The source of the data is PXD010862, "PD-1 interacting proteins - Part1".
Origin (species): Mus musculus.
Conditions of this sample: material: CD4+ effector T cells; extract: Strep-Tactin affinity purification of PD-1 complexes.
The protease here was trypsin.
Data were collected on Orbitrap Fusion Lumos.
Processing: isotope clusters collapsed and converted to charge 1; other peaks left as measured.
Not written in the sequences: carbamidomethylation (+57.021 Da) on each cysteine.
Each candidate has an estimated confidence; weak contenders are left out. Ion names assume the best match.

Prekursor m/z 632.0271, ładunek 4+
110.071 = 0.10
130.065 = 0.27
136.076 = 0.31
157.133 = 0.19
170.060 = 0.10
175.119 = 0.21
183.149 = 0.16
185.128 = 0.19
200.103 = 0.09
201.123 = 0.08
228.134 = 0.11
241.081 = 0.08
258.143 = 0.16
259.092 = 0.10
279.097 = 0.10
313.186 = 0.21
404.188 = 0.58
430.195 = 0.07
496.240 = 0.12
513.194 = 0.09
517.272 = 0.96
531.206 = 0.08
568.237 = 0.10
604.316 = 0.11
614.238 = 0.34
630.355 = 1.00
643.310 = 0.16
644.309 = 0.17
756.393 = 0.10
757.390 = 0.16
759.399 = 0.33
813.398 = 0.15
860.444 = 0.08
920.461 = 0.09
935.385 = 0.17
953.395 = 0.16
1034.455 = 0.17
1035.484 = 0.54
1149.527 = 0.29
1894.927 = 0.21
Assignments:
ion	m/z
a2	157.133
y1	175.119
b2	185.128
int AQ	200.103
int IN	228.134
int EE-H2O	241.081
int EE	259.092
b3	313.186
y3	404.188
y4	517.272
y5	630.355
y6	759.399
y7	860.444
What it could be: {"IAQLEEELEEEQGNTELINDR plus an iron(III) ion in place of three protons (+52.911 Da), site not determined": 0.40}
Observed mass: 2524.079 Da